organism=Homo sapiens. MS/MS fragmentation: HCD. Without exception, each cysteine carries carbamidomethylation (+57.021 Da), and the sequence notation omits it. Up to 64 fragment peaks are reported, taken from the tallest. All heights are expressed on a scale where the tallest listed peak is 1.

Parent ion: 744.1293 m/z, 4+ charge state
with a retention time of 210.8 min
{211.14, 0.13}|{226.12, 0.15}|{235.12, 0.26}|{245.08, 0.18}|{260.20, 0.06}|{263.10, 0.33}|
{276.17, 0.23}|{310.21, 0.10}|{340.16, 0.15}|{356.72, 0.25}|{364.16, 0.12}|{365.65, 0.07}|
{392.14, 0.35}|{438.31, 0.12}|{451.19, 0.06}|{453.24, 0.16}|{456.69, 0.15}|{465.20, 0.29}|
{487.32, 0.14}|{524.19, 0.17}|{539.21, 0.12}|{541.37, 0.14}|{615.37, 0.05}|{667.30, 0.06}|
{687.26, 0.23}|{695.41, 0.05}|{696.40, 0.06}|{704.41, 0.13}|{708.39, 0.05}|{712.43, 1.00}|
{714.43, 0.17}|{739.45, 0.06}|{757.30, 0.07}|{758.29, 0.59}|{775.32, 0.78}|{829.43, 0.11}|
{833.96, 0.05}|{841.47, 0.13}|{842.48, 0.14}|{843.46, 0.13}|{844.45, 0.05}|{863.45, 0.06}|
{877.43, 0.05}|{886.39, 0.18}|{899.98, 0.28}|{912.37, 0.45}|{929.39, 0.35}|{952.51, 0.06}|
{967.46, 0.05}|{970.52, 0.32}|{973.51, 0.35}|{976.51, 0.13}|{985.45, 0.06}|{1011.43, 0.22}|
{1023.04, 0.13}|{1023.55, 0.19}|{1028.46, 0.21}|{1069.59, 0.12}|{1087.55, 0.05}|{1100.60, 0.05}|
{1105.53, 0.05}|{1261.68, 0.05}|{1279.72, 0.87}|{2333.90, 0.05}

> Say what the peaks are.
int(PL) at 211.14, int(PQ) at 226.12, b2 at 235.12, int(DE) at 245.08, y2 at 260.20, int(FD) at 263.10, int(FK) at 276.17, int(PLV) at 310.21, int(PQN) at 340.16, y6^2+ at 356.72, b3 at 364.16, int(FDE) at 392.14, int(KPLV) at 438.31, int(PQNL) at 453.24, b7-NH3^2+ at 456.69, b7^2+ at 465.20, y4 at 487.32, b4 at 524.19, int(FDEF) at 539.21, y5 at 615.37, b5 at 687.26, y6-NH3 at 695.41, y12^2+ at 704.41, y6 at 712.43, b6 at 758.29, b12-NH3^2+ at 775.32, y14-NH3^2+ at 833.96, y7 at 841.47, y14^2+ at 842.48, y15^2+ at 899.98, b7-NH3 at 912.37, b7 at 929.39, y8-H2O at 952.51, y8 at 970.52, y16^2+ at 973.51, b8-NH3 at 1011.43, y17^2+ at 1023.04, y17^2+ isotope at 1023.55, b8 at 1028.46, y9 at 1069.59, y11 at 1279.72

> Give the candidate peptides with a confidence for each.
  PHECYAK(+43.01)VFDEFKPLVEEPQNLIK [99%]

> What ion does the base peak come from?
The ion y6 gives the peak at m/z 712.43; it corresponds to the last 6 residues (PQNLIK), charge 1+.

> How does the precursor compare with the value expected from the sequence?
A theoretical m/z of 744.1258 puts the error at +4.7 ppm.